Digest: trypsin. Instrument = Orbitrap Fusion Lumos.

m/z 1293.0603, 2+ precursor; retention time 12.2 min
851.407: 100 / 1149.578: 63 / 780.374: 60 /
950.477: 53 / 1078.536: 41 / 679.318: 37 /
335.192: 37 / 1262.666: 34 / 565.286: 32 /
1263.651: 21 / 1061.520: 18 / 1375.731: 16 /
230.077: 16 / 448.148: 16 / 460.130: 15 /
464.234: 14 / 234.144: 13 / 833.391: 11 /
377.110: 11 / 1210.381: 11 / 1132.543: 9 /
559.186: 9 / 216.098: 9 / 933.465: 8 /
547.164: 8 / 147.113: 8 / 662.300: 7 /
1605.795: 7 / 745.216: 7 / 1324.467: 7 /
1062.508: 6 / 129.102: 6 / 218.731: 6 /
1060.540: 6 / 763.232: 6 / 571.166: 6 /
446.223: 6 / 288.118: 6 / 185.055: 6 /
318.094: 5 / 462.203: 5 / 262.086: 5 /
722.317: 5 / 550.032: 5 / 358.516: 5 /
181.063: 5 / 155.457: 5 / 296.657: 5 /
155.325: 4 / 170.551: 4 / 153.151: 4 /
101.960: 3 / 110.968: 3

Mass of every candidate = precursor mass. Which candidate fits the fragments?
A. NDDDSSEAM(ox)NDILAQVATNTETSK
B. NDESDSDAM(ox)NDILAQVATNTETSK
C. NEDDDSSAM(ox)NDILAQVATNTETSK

Answer: A

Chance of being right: 0.99
Interpreted peaks: y8 851.407; y11 1149.578; y7 780.374; y9 950.477; y10 1078.536; y6 679.318; y3 335.192; y12 1262.666; y5 565.286; y10-NH3 1061.520; y13 1375.731; b2 230.077; int AM(ox)ND 448.148; b4 460.130; y4 464.234; y2 234.144; y8-H2O 833.391; int M(ox)ND 377.110; b11 1210.381; y11-NH3 1132.543; int TN 216.098; b5 547.164; y1 147.113; y6-NH3 662.300; b7-H2O 745.216; y1-H2O 129.102; b7 763.232; y4-H2O 446.223; int SEA 288.118; int DDS 318.094; int M(ox)N 262.086